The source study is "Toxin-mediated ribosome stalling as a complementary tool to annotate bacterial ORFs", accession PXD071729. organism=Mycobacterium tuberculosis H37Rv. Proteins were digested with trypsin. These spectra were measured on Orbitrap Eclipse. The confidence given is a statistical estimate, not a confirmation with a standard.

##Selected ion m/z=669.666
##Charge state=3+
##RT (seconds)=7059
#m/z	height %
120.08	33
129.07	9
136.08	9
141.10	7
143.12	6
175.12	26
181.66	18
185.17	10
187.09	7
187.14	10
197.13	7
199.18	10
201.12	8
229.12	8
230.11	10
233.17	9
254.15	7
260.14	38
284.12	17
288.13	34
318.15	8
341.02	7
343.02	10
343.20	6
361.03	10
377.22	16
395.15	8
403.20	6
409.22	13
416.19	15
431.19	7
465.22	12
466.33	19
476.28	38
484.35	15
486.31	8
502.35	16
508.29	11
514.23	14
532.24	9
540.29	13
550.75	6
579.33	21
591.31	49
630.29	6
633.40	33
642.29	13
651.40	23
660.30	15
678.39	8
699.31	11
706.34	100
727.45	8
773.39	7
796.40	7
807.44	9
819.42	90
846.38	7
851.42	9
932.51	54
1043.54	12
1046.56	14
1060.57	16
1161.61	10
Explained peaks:
175.12: y(1) +R
377.22: y(3) +TT
476.28: y(4) +V
591.31: y(5) +D
706.34: y(6) +D
819.42: y(7) +L
932.51: y(8) +L
1060.57: y(9) +Q
1161.61: y(10) +T
288.13: b(2) +TW
416.19: b(3) +Q
699.31: b(6) +PAD
846.38: b(7) +F
1043.54: y(9)-NH3
851.42: y(15)-H2O 2+
260.14: a(2)
201.12: int. VT
229.12: int. LD
230.11: int. TQ
284.12: int. PAD
343.20: int. TQL
431.19: int. PADF
532.24: int. PADFT
660.30: int. PADFTQ
120.08: F immonium
Interpretation: TWQPADFTQLLDDVTTR - 0.99
Modified residues: none
Monoisotopic mass: 2005.9745 Da
Matched intensity: 59%
Bond coverage: 12 of 16
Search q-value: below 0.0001
Protein's organism: Mycobacterium tuberculosis
Observed mass: 2005.976 Da